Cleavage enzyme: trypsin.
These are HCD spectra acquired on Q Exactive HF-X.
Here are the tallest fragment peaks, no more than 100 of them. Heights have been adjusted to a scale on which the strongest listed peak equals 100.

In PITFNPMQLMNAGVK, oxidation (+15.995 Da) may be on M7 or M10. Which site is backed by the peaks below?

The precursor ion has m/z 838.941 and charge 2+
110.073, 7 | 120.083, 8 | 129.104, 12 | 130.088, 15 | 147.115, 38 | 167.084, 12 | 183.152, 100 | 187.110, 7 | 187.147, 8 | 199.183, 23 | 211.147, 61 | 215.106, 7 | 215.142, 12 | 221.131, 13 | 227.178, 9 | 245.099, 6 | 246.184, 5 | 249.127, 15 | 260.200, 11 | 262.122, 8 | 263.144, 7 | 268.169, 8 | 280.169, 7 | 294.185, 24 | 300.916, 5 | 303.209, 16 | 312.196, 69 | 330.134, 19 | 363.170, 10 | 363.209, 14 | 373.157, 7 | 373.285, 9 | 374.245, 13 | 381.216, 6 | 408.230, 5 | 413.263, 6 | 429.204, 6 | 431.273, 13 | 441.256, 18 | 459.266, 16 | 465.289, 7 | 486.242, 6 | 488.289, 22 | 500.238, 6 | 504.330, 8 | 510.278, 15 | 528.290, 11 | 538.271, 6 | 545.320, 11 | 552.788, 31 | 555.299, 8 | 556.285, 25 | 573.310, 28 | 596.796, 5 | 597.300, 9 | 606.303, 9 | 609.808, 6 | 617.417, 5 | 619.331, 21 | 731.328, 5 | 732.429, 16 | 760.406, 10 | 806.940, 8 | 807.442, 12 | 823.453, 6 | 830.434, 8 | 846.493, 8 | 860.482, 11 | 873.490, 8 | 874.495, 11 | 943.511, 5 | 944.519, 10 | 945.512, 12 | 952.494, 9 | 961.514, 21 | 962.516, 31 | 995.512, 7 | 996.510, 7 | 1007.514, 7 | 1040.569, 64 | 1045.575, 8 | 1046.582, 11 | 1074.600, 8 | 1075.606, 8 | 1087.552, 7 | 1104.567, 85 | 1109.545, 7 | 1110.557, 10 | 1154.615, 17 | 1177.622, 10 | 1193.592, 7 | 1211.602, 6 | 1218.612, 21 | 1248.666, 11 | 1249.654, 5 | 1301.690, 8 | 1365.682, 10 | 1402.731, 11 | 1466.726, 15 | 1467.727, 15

M7 is the modified position, so the peptide reads PITFNPM(+15.99)QLMNAGVK. y6+ at 619.331 and y8+ at 860.482: consistent with M7, not with M10.

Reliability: very strong, 99%
Interpreted peaks: 120.08 Imm-F, 129.10 y1-H2O+, 130.09 y1-NH3+, 147.12 y1+, 183.15 a2+, 187.15 IT-CO internal, 211.15 b2+, 215.14 IT internal, 221.13 TF-CO internal, 245.10 PM(+15.99) internal, 246.18 y2+, 249.13 TF internal, 262.12 FN internal, 294.19 b3-H2O+, 303.21 y3+, 312.20 b3+, 363.17 TFN internal, 373.16 PM(+15.99)Q internal, 374.25 y4+, 431.27 a4+, 441.26 b4-H2O+, 459.27 b4+, 486.24 PM(+15.99)QL internal, 488.29 y5+, 552.79 y10++, 555.30 b5-H2O+, 556.29 b5-NH3+, 573.31 b5+, 609.81 y11++, 619.33 y6+, 731.33 PM(+15.99)QLMN internal, 806.94 p-CH4SO++, 807.44 p-CH4SO++ iso1, 830.43 p-NH3++, 860.48 y8+, 943.51 y9-CH4SO+, 1007.51 y9+, 1040.57 y10-CH4SO+, 1104.57 y10+, 1154.62 y11-CH4SO+, 1218.61 y11+, 1301.69 y12-CH4SO+, 1365.68 y12+, 1402.73 y13-CH4SO+, 1466.73 y13+, 1467.73 y13+ iso1